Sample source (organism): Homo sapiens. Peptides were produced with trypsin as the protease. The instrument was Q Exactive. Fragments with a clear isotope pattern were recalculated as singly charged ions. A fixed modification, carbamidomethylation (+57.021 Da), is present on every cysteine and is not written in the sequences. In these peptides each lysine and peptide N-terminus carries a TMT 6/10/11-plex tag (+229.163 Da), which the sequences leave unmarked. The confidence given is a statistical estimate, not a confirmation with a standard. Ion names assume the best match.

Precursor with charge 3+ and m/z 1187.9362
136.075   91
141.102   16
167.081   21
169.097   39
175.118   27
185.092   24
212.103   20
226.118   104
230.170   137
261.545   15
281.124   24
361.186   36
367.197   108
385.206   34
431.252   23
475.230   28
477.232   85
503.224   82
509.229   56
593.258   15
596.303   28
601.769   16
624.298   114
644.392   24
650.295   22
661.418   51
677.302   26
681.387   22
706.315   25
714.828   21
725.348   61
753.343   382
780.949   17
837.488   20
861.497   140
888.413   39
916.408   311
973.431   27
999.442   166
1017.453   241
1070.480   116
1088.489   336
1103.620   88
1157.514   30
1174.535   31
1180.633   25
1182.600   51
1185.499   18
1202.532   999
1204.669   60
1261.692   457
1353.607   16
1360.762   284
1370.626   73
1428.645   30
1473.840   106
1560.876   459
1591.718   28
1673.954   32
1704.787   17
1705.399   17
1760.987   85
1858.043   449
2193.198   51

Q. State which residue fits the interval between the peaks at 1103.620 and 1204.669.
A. The separation is 101.049, consistent with threonine (T) at residue mass 101.048.

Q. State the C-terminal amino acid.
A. R (arginine).

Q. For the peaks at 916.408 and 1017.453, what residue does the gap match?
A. The interval measures 101.045 and matches threonine (T), residue mass 101.048.

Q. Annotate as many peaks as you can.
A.
136.075: imm. Y
141.102: PA-28 internal
167.081: PS-18 internal
169.097: PA internal
175.118: y1
185.092: PS internal
212.103: NP internal
226.118: PAG internal
230.170: intact tag
385.206: PSIS internal
431.252: y5(2+)
477.232: b2
503.224: PAGYN internal
596.303: a3
624.298: b3
644.392: y3-17
661.418: y3
725.348: a4
753.343: b4
837.488: y13(2+)
861.497: y5
888.413: a5
916.408: b5
999.442: b6-18
1017.453: b6
1070.480: b7-18
1088.489: b7
1103.620: y7
1174.535: a8
1180.633: y20(2+)
1185.499: b8-17
1202.532: b8
1204.669: y8
1261.692: y9
1353.607: b10-17
1360.762: y10
1370.626: b10
1473.840: y11
1560.876: y12
1673.954: y13
1760.987: y14
1858.043: y15

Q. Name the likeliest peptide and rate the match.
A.
1) SCFEYTANPAGYNPSISIVGTLEAEKER (99%)